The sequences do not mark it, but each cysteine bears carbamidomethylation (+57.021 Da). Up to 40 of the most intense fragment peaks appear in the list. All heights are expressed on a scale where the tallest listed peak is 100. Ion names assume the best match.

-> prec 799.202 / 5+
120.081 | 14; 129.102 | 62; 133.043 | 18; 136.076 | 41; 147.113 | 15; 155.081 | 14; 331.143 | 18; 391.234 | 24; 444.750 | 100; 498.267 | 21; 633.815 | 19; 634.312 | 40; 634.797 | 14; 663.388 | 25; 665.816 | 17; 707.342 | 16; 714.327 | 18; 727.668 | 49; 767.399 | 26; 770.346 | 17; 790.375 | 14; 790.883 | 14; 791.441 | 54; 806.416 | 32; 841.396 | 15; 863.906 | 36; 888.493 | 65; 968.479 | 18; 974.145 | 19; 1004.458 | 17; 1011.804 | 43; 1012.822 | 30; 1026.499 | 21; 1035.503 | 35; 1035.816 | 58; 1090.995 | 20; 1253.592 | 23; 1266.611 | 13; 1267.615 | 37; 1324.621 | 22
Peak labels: y9(2+) at 444.750, y9 at 888.493, y1-18 at 129.102, y8 at 791.441, immonium Y at 136.076, b27(3+) at 1035.503, y6 at 663.388, y3 at 391.234, internal-PGASGK at 498.267, immonium C(cam) at 133.043, b8 at 1004.458, b13(2+) at 770.346, y1 at 147.113, b7 at 841.396, y16-17(2+) at 790.883, b10(2+) at 634.797, immonium F at 120.081, internal-PG at 155.081
Ranking:
1. ERPCLQGYYTAAELKPVFDRPPQDSNAPGASGKPFK [probable, 90%]
Molecular formula: C178H271N49O54S; Backbone bonds with an ion: 9 of 35; Source protein: Polypeptide N-acetylgalactosaminyltransferase 3 (Galnt3, P70419); Residues: 94-129; Species: Mus musculus; Precursor neutral mass: 3990.974 Da

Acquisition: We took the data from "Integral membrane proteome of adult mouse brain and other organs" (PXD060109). Derived from Mus musculus. Sample conditions: genotype: wild type; material: kidney; extract: integral membrane fraction (carbonate-extracted); time: adult. The protease here was trypsin.